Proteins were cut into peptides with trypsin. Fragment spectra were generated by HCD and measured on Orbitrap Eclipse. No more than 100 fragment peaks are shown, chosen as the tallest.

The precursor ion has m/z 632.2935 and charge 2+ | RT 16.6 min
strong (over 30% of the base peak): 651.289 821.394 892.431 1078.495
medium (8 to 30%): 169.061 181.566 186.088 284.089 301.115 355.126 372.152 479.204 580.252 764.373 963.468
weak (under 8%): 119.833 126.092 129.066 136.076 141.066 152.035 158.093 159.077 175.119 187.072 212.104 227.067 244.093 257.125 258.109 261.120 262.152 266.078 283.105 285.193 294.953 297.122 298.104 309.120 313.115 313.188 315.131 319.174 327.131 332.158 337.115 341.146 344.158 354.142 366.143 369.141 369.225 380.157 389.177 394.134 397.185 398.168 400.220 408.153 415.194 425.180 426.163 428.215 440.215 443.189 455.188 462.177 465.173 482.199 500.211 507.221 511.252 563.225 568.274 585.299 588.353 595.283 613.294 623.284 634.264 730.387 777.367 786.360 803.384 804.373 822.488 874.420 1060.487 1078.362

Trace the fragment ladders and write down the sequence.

Given a precursor m/z of 632.2935 and a charge of 2+, the neutral mass equals 1262.572 Da.

y-ion ladder, read starting at the C-terminus, from H2O plus a proton (19.018):
y1 175.119: +156.101 = R
y2 262.152: +87.033 = S
y3 319.174: +57.022 = G
y4 479.204: +160.030 = C(+57.02)
y5 580.252: +101.048 = T
y6 651.289: +71.037 = A
y7 764.373: +113.084 = L/I
y8 821.394: +57.021 = G
y9 892.431: +71.037 = A
y10 963.468: +71.037 = A
y11 1078.495: +115.027 = D
From the final y ion to the whole peptide (MH+): 185.08 = a gap that may be A + N, or G + Q (this step gives no order)

b series | from N-terminus | start H+ (1.007):
b2 186.088: +185.081 = a gap that may be A + N, or G + Q (this step gives no order)
b3 301.115: +115.027 = D
b4 372.152: +71.037 = A
b5 443.189: +71.037 = A
b6 500.211: +57.022 = G
b7 613.294: +113.083 = L/I

Putting the steps together: <gap 185.081>DAAGLATC(+57.02)GSR. This is not a full sequence. Any L could be I.

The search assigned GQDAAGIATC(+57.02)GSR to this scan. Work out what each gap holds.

GQ accounts for the 185.081 gap (calc. 185.080).
The whole peptide comes to 1262.567 Da, against 1262.572 measured.

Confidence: very strong, 99%
Ions assigned: y8 (821.394) | y6 (651.289) | y9 (892.431) | y11 (1078.495) | b3 (301.115) | y10 (963.468) | b2 (186.088) | y5 (580.252) | y7 (764.373) | b2-NH3 (169.061) | b3-NH3 (284.089) | b4-NH3 (355.126) | b4 (372.152) | y4 (479.204) | int. QDA (315.131) | int. DAA (258.109) | int. DA (187.072) | b5 (443.189) | int. AG (129.066) | b5-NH3 (426.163) | a4 (344.158) | y1 (175.119) | y3 (319.174) | int. DA-CO (159.077) | int. QD (244.093) | y4-NH3 (462.177) | y8-H2O (803.384) | b6 (500.211) | b3-H2O (283.105) | b4-H2O (354.142) | a7 (585.299) | y8-NH3 (804.373) | y11-H2O (1060.487) | y5-NH3 (563.225) | a5 (415.194) | y6-NH3 (634.264) | b7-H2O (595.283) | b7 (613.294) | a2 (158.093) | y9-H2O (874.420) | b6-H2O (482.199) | b5-H2O (425.180) | y2 (262.152) | precursor-H2O 2+ (623.284) | int. AAGI (313.188)